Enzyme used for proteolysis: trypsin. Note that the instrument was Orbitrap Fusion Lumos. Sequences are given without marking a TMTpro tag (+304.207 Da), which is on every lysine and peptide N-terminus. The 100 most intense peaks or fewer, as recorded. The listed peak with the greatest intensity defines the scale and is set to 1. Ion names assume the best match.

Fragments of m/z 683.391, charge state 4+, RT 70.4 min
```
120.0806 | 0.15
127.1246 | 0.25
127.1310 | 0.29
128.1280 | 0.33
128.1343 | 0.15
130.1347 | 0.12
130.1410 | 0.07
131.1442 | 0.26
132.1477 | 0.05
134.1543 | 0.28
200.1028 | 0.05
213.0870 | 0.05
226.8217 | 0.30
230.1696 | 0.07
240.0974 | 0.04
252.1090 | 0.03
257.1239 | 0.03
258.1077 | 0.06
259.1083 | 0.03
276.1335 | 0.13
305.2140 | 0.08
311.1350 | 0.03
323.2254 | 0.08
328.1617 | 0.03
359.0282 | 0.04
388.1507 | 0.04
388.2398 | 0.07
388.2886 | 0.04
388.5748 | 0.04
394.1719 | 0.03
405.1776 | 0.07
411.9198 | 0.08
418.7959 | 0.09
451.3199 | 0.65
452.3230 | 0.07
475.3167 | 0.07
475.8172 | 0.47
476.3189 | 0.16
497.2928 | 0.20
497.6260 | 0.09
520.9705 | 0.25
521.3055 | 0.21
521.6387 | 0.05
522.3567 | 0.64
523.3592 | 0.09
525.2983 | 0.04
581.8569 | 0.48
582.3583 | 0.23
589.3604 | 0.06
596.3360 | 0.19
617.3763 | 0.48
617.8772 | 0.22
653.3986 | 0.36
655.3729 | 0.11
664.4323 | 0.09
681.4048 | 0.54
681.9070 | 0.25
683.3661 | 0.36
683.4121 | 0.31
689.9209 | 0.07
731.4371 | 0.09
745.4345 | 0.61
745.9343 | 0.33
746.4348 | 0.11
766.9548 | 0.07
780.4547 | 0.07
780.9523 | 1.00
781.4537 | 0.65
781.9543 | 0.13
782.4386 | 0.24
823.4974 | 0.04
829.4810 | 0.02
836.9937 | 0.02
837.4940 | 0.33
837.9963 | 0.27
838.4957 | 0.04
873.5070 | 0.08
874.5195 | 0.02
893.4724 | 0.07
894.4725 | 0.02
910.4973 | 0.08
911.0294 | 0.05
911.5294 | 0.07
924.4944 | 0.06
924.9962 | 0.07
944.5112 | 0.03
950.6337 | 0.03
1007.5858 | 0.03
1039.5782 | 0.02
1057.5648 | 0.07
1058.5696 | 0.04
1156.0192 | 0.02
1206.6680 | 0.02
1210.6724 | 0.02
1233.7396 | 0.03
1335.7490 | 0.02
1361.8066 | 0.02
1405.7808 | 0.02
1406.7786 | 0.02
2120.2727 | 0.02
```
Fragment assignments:
780.9523	b9++
781.4537	b9++ isotope
451.3199	y1+
522.3567	y2+
745.4345	b8++
681.4048	b7++
617.3763	b6++
581.8569	b5++
475.8172	b3++
653.3986	y3+
745.9343	b8++ isotope
128.1280	tag reporter
837.4940	b10++
127.1310	tag reporter
134.1543	tag reporter
837.9963	b10++ isotope
131.1442	tag reporter
127.1246	tag reporter
681.9070	b7++ isotope
782.4386	y4+
582.3583	b5++ isotope
617.8772	b6++ isotope
476.3189	b3++ isotope
120.0806	Imm-F
128.1343	tag reporter
276.1335	int(FQ)
781.9543	b9++ 2nd isotope
130.1347	tag reporter
746.4348	b8++ 2nd isotope
523.3592	y2+ isotope
418.7959	b2++
910.4973	y5+
305.2140	whole tag
911.5294	b11++ isotope
893.4724	y5-NH3+
1057.5648	y6+
130.1410	tag reporter
452.3230	y1+ isotope
405.1776	int(FQE)
258.1077	int(QE)
132.1477	tag reporter
213.0870	int(PD)
200.1028	int(AQ)
911.0294	b11++
240.0974	int(QE-H2O)
1058.5696	y6+ isotope
838.4957	b10++ 2nd isotope
950.6337	b3+
257.1239	int(QQ)
328.1617	int(AQQ)
1233.7396	b6+
894.4725	y5-NH3+ isotope
1039.5782	b13++
1361.8066	b7+
Candidate peptides: {"VKNPDAQQAIFQEMAK": 0.99}
Mods: only the fixed ones; Elemental formula: C103[13C]21H203N25[15N]6O34S; Monoisotopic mass: 2729.5356 Da; Share of listed intensity explained: 76%; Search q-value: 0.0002; Observed mass: 2729.535 Da; Order not fixed by the main ion series: V1-K2, P4-D5